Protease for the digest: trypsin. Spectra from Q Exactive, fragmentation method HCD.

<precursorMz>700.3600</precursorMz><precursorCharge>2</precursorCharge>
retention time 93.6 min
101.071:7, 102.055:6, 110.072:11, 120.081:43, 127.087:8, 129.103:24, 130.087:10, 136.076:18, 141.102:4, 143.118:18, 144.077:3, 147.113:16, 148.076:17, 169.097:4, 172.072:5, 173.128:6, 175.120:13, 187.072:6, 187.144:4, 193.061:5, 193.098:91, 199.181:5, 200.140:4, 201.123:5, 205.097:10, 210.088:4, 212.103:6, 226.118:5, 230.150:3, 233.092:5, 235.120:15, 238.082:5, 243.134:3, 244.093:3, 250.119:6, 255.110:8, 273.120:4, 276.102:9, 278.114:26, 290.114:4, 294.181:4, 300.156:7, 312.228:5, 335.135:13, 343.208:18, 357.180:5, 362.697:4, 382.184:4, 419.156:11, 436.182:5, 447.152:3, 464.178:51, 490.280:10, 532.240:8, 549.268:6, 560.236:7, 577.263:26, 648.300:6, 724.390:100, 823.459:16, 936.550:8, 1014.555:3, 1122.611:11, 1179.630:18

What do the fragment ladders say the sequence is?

The precursor has m/z 700.3600 and charge 2+, which gives a neutral mass of 1398.705 Da.

y ions, from the C-terminus, starting at water plus a proton (19.018):
y1 175.120: +156.102 = R
y3 343.208: +168.088 = a gap that could be A + P
y4 490.280: +147.072 = F
y6 724.390: +234.110 = a gap that could be A + Y, or F + S, or H + P
y7 823.459: +99.069 = V
y8 936.550: +113.091 = L/I
y(n) 1122.611: +186.061 = a gap that could be W, or A + D, or E + G
y(n) 1179.630: +57.019 = G
What remains between the final y ion and the whole peptide (MH+)? 220.08 = Y with the terminal +57.02

In the b series, reading runs from the N-terminus and begins at a proton (1.007):
b2 278.114: +277.107 = a gap that could be N + Y
b3 335.135: +57.021 = G
b4 464.178: +129.043 = E
b5 577.263: +113.085 = L/I

Result: [Carbamidomethyl]-YGGELV[234.110 Da]F[168.088 Da]R, incomplete where a mass is shown. L = Leu or Ile.

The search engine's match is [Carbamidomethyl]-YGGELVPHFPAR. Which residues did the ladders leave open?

The gap of 234.110 is PH, calculated 234.112.
The gap of 168.088 is PA, calculated 168.090.
Peptide mass: 1398.704 Da (calculated).

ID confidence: good
Assignments: 175.120 (y(1)), 343.208 (y(3)), 490.280 (y(4)), 724.390 (y(6)), 362.697 (y(6)++), 823.459 (y(7)), 936.550 (y(8)), 1122.611 (y(10)), 1179.630 (y(11)), 278.114 (b(2)), 335.135 (b(3)), 464.178 (b(4)), 577.263 (b(5)), 193.098 (a(1)), 250.119 (a(2)), 436.182 (a(4)), 549.268 (a(5)), 141.102 (internal PA-CO), 169.097 (internal PA), 187.072 (internal GE), 235.120 (internal PH), 243.134 (internal EL), 244.093 (internal GGE), 300.156 (internal GEL), 357.180 (internal GGEL), 102.055 (E immonium), 110.072 (H immonium), 120.081 (F immonium), 136.076 (Y immonium)